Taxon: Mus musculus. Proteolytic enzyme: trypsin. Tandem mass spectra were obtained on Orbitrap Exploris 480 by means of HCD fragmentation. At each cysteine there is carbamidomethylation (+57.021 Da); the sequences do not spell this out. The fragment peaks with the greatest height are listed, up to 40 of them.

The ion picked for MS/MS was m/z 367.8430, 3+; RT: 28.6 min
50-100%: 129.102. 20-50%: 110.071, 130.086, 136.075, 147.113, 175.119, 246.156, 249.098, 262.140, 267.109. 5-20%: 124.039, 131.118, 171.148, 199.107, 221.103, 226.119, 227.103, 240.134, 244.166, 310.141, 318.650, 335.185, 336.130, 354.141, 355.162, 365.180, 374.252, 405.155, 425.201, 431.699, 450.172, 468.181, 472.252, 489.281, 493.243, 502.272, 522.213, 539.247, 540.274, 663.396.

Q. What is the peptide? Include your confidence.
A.
#1 (-17.03)-QKDEEDKAR - high, 99%

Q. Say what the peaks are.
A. y1 = 175.119, y2 = 246.156, y3 = 374.252, y4 = 489.281, y7^2+ = 431.699, b2 = 240.134, b3 = 355.162, y4-NH3 = 472.252, y6-H2O^2+ = 365.180
Probable co-eluting peptide: EHSNPNYDK [z=3] - y1 = 147.113, y2 = 262.140, b2 = 267.109, b3 = 354.141, y3 = 425.201, b4 = 468.181, y4 = 539.247